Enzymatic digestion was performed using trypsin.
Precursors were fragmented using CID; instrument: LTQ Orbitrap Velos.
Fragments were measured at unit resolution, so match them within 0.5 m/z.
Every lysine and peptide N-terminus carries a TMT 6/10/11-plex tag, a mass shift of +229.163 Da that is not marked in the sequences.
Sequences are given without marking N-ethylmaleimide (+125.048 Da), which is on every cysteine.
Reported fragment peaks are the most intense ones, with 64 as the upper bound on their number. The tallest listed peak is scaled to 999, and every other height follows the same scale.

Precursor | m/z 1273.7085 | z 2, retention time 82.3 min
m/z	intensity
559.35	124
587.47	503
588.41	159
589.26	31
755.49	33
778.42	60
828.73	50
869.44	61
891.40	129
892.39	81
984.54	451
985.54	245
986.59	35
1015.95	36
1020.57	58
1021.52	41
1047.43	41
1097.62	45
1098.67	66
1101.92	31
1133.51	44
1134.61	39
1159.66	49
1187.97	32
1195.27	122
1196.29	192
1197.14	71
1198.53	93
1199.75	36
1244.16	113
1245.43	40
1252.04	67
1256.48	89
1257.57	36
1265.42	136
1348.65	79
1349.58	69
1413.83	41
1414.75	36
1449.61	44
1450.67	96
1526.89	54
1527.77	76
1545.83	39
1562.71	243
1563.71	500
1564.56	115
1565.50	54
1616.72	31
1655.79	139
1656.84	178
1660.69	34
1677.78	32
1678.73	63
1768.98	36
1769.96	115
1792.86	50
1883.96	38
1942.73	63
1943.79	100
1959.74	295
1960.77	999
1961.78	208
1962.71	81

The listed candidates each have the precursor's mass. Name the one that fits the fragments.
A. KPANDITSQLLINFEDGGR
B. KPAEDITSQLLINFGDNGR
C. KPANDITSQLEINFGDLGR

Answer: C
Number of matched b and y ions: 15 for A, 5 for B and 22 for C.

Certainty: secure
Assigned peaks: a1 = 559.35; b1 = 587.47; b1 isotope = 588.41; b3 = 755.49; y7 = 778.42; b4 = 869.44; y8 = 891.40; y8 isotope = 892.39; b5 = 984.54; b5 isotope = 985.54; y9 = 1020.57; y9 isotope = 1021.52; b6 = 1097.62; y10 = 1133.51; y10 isotope = 1134.61; b7 = 1198.53; prec-17^2+ = 1265.42; y12 = 1348.65; y12 isotope = 1349.58; b9 = 1413.83; b9 isotope = 1414.75; y13 = 1449.61; b10 = 1526.89; y14-17 = 1545.83; y14 = 1562.71; b11 = 1655.79; b11 isotope = 1656.84; y15-17 = 1660.69; y15 = 1677.78; b12 = 1768.98; y18-17 = 1942.73; y18 = 1959.74